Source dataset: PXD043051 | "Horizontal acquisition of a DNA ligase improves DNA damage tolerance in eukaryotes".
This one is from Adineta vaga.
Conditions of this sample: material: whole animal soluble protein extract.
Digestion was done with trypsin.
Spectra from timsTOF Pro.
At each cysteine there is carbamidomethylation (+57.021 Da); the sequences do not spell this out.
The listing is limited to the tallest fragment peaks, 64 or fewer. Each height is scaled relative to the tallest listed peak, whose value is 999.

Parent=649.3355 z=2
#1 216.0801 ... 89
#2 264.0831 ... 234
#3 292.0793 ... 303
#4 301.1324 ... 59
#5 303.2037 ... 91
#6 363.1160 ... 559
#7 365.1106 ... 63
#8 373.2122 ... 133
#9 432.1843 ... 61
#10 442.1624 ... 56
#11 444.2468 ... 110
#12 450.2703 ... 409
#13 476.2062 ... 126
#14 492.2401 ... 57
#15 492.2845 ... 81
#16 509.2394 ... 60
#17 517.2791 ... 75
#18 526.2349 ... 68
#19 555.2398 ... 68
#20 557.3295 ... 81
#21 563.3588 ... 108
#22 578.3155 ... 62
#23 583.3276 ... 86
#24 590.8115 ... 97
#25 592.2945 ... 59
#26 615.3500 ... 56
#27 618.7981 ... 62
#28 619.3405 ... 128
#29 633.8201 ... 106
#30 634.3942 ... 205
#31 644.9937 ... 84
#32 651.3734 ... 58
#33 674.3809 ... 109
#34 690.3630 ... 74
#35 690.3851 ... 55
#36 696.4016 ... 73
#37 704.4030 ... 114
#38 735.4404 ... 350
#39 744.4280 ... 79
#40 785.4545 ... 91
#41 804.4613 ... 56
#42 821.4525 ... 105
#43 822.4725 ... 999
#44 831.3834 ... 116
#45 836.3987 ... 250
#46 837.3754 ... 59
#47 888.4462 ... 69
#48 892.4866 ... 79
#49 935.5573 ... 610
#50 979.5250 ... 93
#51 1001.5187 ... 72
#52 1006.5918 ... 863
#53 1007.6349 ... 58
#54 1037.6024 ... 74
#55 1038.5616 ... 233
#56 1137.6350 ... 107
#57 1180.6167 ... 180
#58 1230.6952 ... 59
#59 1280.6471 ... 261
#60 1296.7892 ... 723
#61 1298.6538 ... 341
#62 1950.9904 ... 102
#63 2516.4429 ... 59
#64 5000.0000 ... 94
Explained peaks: 303.2037 [y3 +VGK], 450.2703 [y4 +F], 563.3588 [y5 +I], 634.3942 [y6 +A], 735.4404 [y7 +T], 822.4725 [y8 +S], 935.5573 [y9 +L], 1006.5918 [y10 +A], 1137.6350 [y11 +M], 292.0793 [b2 +CM], 363.1160 [b3 +A], 476.2062 [b4 +L], 804.4613 [y8-H2O], 264.0831 [a2]
Candidate sequences:
1. CMALSTAIFVGK: 99%
Modifications: only the fixed ones | Mass error: -0.4 ppm | Intensity explained: 48% | Backbone bonds with an ion: 9 of 11 | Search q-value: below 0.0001 | Observed mass: 1296.656 Da